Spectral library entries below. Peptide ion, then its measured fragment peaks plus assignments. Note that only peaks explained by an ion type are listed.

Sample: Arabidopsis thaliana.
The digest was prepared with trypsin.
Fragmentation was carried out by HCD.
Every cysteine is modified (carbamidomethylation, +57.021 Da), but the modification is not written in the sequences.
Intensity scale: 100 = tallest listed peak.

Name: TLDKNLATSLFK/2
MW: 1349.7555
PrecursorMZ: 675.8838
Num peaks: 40
120.081 27 imm. F
129.102 56 y1-H2O
130.086 19 y1-NH3
147.113 25 y1
183.113 1 int. SL-H2O
187.144 100 a2
197.127 1 b2-H2O
200.139 2 int. NL-CO
201.123 3 int. SL
215.139 19 b2
228.134 8 int. NL
229.118 2 int. LD
242.113 2 int. ATS-H2O
244.129 20 int. DK
260.124 1 int. ATS
276.171 8 y2-H2O
294.181 42 y2
299.171 6 int. NLA
302.171 2 a3
330.167 6 b3
358.171 3 int. DKN
400.220 2 int. NLAT
407.265 6 y3
458.261 1 b4
494.297 15 y4
511.305 9 y9++
554.300 2 b5-H2O
555.281 6 b5-NH3
568.821 3 y10++
572.305 7 b5
595.348 12 y5
666.380 26 y6
668.367 2 b6-NH3
779.464 18 y7
893.514 18 y8
927.483 2 b9-NH3
944.510 3 b9
1021.605 6 y9
1040.577 2 b10-NH3
1136.625 9 y10
Probability: 0.99

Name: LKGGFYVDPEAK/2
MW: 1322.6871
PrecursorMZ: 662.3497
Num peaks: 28
120.081 7 imm. F
129.102 100 y1-H2O
130.086 8 y1-NH3
136.076 7 imm. Y
147.113 9 y1
185.091 1 int. DP-CO
199.108 6 int. PE-CO
200.139 7 y2-H2O
213.086 1 int. DP
218.150 34 y2
225.160 2 b2-NH3
227.102 14 int. PE
242.186 5 b2
262.119 5 int. GGF
298.139 12 int. PEA
329.181 5 y3-H2O
342.130 1 int. DPE
347.195 2 y3
378.168 2 int. YVD
390.216 2 int. KGGF
425.182 5 int. GGFY
426.237 1 y4-H2O
444.245 49 y4
559.269 4 y5
658.343 1 y6
821.406 5 y7
880.469 1 b8
1082.512 5 y10
Probability: 0.99